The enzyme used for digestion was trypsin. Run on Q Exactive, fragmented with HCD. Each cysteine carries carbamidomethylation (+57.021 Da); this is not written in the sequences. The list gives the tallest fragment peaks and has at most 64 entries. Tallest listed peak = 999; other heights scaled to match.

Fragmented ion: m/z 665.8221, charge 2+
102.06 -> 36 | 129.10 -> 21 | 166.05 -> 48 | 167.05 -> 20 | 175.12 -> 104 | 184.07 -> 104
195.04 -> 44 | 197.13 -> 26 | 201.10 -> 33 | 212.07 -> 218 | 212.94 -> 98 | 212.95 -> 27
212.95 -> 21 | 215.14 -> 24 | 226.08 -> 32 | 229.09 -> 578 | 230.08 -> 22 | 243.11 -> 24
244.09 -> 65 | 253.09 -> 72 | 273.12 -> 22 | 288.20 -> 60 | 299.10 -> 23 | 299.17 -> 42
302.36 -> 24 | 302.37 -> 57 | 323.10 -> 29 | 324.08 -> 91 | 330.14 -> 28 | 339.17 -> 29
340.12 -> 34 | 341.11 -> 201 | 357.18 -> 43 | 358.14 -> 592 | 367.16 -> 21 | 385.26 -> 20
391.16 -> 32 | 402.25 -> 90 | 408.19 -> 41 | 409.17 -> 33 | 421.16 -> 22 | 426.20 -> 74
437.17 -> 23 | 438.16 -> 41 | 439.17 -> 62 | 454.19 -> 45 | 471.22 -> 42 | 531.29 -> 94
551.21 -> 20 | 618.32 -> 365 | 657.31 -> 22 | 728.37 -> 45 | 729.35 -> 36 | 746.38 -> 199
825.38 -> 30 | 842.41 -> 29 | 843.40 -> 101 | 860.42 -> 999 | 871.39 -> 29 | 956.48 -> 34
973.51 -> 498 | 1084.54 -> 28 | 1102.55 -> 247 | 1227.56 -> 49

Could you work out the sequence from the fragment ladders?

Precursor m/z = 665.8221, charge = 2+, neutral mass = 1329.630 Da.

y series, reading in from the C-terminus, initial value water plus a proton (19.018):
y1 175.12: +156.10 = R
y2 288.20: +113.08 = L/I
y3 402.25: +114.05 = N
y4 531.29: +129.04 = E
y5 618.32: +87.03 = S
y6 746.38: +128.06 = Q
y7 860.42: +114.04 = N
y8 973.51: +113.09 = L/I
y9 1102.55: +129.04 = maybe E
From the final y ion to the full peptide (MH+): 228.09 = a gap, perhaps M + P, or N + N

b-ion ladder, read starting at the N-terminus, from a single proton (1.007):
b2 229.09: +228.08 = a gap, perhaps M + P, or N + N
b3 358.14: +129.05 = maybe E
b4 471.22: +113.08 = L/I

These steps get as far as [gap 228.08][gap 129.05]LNQSENLR, leaving the gaps open. Any L could be I.

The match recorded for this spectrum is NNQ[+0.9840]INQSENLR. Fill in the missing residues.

NN weighs 228.086, for the gap of 228.08.
Q[+0.9840] weighs 129.043, for the gap of 129.05.
Total: 1329.627 Da calculated, 1329.630 Da from the precursor.

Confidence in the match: secure
Identified fragments: 102.06 is Imm-E, 175.12 is y1, 201.10 is a2, 212.07 is b2-17, 229.09 is b2, 243.11 is internal NQ, 244.09 is internal NQ[+0.9840], 288.20 is y2, 330.14 is a3, 340.12 is b3-18, 341.11 is b3-17, 357.18 is internal NQ[+0.9840]I, 358.14 is b3, 402.25 is y3, 454.19 is b4-17, 471.22 is b4, 531.29 is y4, 618.32 is y5, 657.31 is prec-17^2+, 728.37 is y6-18, 729.35 is y6-17, 746.38 is y6, 842.41 is y7-18, 843.40 is y7-17, 860.42 is y7, 956.48 is y8-17, 973.51 is y8, 1084.54 is y9-18, 1102.55 is y9